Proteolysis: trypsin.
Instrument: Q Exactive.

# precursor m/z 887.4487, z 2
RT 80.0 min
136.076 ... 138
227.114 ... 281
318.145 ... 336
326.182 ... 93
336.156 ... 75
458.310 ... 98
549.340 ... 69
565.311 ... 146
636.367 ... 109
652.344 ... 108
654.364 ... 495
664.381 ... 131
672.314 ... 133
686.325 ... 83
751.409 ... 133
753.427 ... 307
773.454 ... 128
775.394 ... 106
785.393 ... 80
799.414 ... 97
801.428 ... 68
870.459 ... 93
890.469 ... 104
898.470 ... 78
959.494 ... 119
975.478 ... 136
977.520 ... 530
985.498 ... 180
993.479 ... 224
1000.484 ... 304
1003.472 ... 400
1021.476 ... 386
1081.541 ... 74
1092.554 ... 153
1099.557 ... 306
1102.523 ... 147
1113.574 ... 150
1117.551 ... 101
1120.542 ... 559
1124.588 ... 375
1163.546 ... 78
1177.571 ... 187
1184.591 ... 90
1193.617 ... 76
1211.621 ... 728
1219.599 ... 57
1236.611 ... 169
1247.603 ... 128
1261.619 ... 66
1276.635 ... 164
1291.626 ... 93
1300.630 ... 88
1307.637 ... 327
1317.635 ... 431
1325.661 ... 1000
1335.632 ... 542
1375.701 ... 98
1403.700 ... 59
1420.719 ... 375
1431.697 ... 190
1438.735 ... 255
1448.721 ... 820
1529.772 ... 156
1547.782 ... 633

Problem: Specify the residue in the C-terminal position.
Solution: A = alanine.

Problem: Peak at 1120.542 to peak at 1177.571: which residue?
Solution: The residue mass of glycine (G) is 57.021, which matches the gap of 57.029.

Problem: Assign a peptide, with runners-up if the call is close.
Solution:
  ATYLNSFSHVGTGIVHA: 0.99

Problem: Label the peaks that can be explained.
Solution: 136.076 -> immonium Y; 227.114 -> y2; 318.145 -> b3-H2O; 326.182 -> y3; 336.156 -> b3; 654.364 -> y7; 753.427 -> y8; 977.520 -> y10; 993.479 -> a9; 1003.472 -> b9-H2O; 1021.476 -> b9; 1092.554 -> a10; 1102.523 -> b10-H2O; 1120.542 -> b10; 1124.588 -> y11; 1177.571 -> b11; 1193.617 -> y12-H2O; 1211.621 -> y12; 1307.637 -> a13; 1317.635 -> b13-H2O; 1325.661 -> y13; 1335.632 -> b13; 1420.719 -> a14; 1431.697 -> b14-NH3; 1438.735 -> y14; 1448.721 -> b14; 1529.772 -> b15-H2O; 1547.782 -> b15

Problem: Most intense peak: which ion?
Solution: What appears at m/z 1325.661 is y13, namely the last 13 residues (NSFSHVGTGIVHA), charge 1+.